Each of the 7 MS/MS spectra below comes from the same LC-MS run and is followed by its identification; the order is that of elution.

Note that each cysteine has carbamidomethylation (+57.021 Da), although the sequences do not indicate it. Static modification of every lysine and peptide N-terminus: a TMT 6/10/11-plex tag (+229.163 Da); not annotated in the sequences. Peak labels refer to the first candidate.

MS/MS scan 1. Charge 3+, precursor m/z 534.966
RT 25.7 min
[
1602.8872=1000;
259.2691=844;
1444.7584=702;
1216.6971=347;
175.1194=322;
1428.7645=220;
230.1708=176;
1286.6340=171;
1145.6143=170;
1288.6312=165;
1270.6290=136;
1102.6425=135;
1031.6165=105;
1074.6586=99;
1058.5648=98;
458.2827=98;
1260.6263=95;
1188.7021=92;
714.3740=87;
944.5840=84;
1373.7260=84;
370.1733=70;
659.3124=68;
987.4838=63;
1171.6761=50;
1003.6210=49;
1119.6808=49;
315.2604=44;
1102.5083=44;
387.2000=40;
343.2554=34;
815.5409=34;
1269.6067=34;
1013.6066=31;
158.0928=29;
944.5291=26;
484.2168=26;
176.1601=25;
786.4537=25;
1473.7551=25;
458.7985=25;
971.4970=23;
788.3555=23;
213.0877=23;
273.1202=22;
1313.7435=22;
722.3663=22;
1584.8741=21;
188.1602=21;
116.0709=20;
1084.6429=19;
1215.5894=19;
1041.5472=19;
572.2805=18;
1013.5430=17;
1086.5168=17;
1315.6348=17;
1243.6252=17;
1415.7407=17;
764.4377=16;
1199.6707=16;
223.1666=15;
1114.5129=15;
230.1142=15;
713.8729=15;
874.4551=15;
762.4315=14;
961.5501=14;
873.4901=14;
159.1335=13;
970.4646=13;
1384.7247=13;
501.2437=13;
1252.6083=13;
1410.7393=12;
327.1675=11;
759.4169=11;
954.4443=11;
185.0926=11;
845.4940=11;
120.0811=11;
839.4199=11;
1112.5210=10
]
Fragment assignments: 158.0928: y1-NH3; 175.1194: y1; 230.1708: intact tag; 273.1202: y2-NH3; 315.2604: a1; 343.2554: b1; 370.1733: y3-NH3; 387.2000: y3; 458.2827: b2; 484.2168: y4-NH3; 501.2437: y4; 572.2805: y5; 659.3124: y6; 788.3555: y7; 815.5409: b3; 944.5840: b4; 1003.6210: a5; 1013.6066: b5-H2O; 1031.6165: b5; 1084.6429: b6-H2O; 1145.6143: y8; 1188.7021: a7; 1199.6707: b7-NH3; 1216.6971: b7; 1243.6252: y9-NH3; 1313.7435: b8; 1428.7645: b9; 1602.8872: parent
ID: IDKESANPDR
P(correct): 0.99
Share of listed intensity explained: 48% | Bonds covered: 9 of 9 | Precursor neutral mass: 1601.876 Da | Order not shown by the fragments: none

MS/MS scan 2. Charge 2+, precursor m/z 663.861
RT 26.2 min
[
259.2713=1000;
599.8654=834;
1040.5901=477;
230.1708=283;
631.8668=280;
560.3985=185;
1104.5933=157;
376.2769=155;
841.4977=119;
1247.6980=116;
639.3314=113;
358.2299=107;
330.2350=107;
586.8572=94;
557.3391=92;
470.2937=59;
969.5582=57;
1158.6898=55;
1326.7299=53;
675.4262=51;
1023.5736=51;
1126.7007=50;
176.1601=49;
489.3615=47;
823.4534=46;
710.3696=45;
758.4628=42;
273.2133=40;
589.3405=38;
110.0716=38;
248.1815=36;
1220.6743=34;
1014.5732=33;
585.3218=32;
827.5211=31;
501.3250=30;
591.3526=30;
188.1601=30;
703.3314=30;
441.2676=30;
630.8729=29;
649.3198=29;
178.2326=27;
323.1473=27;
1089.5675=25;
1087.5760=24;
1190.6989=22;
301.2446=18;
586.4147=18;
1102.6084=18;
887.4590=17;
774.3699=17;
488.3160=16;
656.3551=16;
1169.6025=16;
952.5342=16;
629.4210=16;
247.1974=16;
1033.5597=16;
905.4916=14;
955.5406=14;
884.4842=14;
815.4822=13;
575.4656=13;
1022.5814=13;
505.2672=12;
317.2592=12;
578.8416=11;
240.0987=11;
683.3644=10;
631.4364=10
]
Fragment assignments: 230.1708: intact tag; 330.2350: a1; 358.2299: b1; 376.2769: y1; 441.2676: b2-CH4SO; 489.3615: y2; 505.2672: b2; 560.3985: y3; 631.8668: parent-CH4SO 2+; 675.4262: y4; 703.3314: b4-CH4SO; 758.4628: y5-CH4SO; 774.3699: b5-CH4SO
ID: QM[+15.9949]M[+15.9949]DALK
P(correct): 0.90
Share of listed intensity explained: 24% | Bonds covered: 6 of 6 | Precursor neutral mass: 1325.707 Da | Order not shown by the fragments: none

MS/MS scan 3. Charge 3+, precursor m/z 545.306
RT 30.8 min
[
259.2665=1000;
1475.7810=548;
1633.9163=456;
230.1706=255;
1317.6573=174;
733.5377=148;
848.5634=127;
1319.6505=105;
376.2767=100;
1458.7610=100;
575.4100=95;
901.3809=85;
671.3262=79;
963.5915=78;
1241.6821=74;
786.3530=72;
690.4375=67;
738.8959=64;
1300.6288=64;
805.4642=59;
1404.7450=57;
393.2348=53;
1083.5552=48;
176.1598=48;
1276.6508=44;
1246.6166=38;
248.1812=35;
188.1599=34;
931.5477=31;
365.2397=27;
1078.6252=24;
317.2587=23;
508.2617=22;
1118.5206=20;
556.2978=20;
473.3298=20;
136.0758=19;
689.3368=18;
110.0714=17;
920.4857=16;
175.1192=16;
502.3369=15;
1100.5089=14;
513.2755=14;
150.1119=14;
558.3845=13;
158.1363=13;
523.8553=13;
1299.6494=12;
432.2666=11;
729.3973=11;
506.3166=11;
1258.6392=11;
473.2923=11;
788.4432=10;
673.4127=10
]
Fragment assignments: 136.0758: imm(Y); 230.1706: intact tag; 365.2397: a1; 376.2767: y1; 393.2348: b1; 506.3166: y4 2+; 508.2617: b2; 733.5377: y2; 786.3530: b4; 848.5634: y3; 901.3809: b5; 1241.6821: y6; 1258.6392: b6; 1633.9163: parent
ID: YDDYDKK
P(correct): 0.99
Share of listed intensity explained: 32% | Bonds covered: 6 of 6 | Precursor neutral mass: 1632.896 Da | Order not shown by the fragments: none

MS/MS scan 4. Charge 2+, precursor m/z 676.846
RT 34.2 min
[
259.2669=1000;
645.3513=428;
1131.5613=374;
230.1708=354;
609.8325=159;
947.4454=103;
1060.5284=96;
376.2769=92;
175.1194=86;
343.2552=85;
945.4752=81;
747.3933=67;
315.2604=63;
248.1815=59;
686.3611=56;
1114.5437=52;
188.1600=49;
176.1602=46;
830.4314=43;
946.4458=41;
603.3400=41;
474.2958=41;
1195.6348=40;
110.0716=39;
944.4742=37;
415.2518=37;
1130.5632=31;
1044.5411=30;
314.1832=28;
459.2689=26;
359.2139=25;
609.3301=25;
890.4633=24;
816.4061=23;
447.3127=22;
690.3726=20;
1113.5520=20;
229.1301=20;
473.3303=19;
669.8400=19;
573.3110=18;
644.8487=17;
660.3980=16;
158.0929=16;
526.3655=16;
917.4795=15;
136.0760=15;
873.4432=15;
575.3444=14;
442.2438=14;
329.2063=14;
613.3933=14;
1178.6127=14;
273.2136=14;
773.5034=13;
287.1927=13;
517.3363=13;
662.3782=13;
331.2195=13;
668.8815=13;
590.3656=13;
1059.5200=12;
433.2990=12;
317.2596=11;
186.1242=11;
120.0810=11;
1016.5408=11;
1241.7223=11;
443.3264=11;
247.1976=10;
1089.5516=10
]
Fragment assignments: 158.0929: y1-NH3; 175.1194: y1; 229.1301: y2-NH3; 230.1708: intact tag; 315.2604: a1; 343.2552: b1; 442.2438: y4-NH3; 459.2689: y4; 474.2958: b2; 575.3444: a3; 603.3400: b3; 644.8487: parent-CH4SO 2+; 662.3782: a4; 686.3611: y7-CH4SO; 690.3726: b4; 747.3933: b5; 830.4314: b6-CH4SO; 944.4742: b7-CH4SO; 946.4458: y9-CH4SO
ID: LMESGM[+15.9949]NVAR
P(correct): 0.90
Share of listed intensity explained: 24% | Bonds covered: 7 of 9 | Precursor neutral mass: 1351.677 Da | Order not shown by the fragments: N7-A9

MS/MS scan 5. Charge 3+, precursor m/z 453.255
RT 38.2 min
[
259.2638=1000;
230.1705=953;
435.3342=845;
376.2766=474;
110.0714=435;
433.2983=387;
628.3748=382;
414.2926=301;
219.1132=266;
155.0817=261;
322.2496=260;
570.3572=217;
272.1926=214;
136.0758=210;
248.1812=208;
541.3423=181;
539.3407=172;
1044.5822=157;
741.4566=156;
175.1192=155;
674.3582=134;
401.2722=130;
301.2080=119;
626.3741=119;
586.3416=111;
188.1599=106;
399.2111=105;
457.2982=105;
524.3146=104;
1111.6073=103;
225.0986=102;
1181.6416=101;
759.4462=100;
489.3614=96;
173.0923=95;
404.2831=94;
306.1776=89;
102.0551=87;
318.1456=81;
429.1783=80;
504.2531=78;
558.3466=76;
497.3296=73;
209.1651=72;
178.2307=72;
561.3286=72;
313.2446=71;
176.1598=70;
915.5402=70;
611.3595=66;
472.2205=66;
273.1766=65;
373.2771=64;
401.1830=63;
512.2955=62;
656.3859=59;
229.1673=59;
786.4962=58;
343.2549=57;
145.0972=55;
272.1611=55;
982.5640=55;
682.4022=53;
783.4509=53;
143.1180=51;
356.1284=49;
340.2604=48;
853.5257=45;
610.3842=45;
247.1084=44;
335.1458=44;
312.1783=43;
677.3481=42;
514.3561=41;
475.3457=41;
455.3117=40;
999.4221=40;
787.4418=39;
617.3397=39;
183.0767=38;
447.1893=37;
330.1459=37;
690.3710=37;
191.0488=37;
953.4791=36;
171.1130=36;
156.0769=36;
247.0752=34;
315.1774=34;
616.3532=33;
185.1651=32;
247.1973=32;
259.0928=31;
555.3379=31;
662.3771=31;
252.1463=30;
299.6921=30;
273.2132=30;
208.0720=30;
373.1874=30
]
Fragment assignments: 102.0551: imm(E); 136.0758: imm(Y); 230.1705: intact tag; 273.2132: a1; 301.2080: b1; 376.2766: y1; 414.2926: b2; 497.3296: b3-CH4SO; 539.3407: y2; 561.3286: b3; 626.3741: b4-CH4SO; 662.3771: a4; 690.3710: b4
ID: ALM[+15.9949]EEYK
P(correct): 0.90
Share of listed intensity explained: 22% | Bonds covered: 6 of 6 | Precursor neutral mass: 1356.743 Da | Order not shown by the fragments: none

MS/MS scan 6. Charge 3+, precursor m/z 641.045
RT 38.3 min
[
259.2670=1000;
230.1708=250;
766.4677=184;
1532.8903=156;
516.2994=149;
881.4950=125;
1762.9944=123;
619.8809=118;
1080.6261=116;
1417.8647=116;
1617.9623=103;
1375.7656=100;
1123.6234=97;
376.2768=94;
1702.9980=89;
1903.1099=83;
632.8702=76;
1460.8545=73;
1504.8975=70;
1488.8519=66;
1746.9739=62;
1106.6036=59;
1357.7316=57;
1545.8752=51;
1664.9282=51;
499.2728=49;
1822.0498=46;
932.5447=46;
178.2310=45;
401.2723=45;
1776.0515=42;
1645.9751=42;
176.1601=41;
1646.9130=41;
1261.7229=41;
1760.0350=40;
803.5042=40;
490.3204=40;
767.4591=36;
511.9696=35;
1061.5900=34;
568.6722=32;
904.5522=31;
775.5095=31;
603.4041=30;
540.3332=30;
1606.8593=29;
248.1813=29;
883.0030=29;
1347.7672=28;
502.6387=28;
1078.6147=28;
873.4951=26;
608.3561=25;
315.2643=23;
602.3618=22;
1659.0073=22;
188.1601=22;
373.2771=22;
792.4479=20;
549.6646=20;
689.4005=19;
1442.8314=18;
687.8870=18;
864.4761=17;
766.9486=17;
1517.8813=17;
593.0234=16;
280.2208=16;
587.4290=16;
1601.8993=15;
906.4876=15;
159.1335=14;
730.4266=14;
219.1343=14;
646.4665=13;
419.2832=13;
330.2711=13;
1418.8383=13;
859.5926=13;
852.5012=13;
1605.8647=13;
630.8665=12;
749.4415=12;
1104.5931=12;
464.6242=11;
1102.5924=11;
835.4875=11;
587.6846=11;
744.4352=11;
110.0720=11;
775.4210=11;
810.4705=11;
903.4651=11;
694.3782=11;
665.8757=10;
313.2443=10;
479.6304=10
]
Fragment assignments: 219.1343: y2; 230.1708: intact tag; 587.4290: b1; 646.4665: a2; 766.9486: b7 2+; 775.5095: a3; 803.5042: b3; 904.5522: a4; 932.5447: b4; 1061.5900: b5; 1418.8383: b6; 1504.8975: a7; 1532.8903: b7; 1645.9751: b8; 1702.9980: b9
ID: KSEEEKNLGTV
P(correct): 0.90
Share of listed intensity explained: 17% | Bonds covered: 8 of 10 | Precursor neutral mass: 1920.113 Da | Order not shown by the fragments: S2-E3, T10-V11

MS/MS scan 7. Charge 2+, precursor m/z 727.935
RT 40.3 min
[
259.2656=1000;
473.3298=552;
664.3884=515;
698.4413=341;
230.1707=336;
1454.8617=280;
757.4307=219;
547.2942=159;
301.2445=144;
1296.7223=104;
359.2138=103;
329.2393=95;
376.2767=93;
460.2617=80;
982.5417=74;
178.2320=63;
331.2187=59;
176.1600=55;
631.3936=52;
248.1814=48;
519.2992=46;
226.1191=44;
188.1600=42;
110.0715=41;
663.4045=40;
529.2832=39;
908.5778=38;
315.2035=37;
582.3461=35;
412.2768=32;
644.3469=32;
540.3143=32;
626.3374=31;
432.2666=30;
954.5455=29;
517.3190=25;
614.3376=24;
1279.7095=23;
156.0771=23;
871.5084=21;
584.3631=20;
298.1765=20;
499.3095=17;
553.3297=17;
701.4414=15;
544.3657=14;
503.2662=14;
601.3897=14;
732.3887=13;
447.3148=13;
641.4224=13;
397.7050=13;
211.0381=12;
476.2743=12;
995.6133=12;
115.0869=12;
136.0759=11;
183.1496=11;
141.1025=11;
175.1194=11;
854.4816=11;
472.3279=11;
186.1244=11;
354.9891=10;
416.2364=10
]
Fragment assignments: 230.1707: intact tag; 298.1765: int SPI; 331.2187: a1; 359.2138: b1; 376.2767: y1; 432.2666: a2; 460.2617: b2; 473.3298: y2; 519.2992: a3; 529.2832: b3-H2O; 540.3143: y8-NH3 2+; 547.2942: b3; 584.3631: y3-NH3; 601.3897: y3; 626.3374: b4-H2O; 644.3469: b4; 698.4413: y4; 757.4307: b5; 854.4816: b6; 908.5778: y6; 954.5455: a7; 982.5417: b7; 995.6133: y7; 1454.8617: parent
ID: ETSPIPQPK
P(correct): 0.99
Share of listed intensity explained: 49% | Bonds covered: 8 of 8 | Precursor neutral mass: 1453.855 Da | Order not shown by the fragments: none

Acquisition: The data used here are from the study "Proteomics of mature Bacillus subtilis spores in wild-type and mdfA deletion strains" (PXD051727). Species sampled: Bacillus subtilis PY79. Sample conditions: strain: PY79; material: mature spores; extract: high pH reversed-phase peptide fraction; fraction: 3. Proteins were cut into peptides with trypsin. Mass spectrometer: Orbitrap Fusion.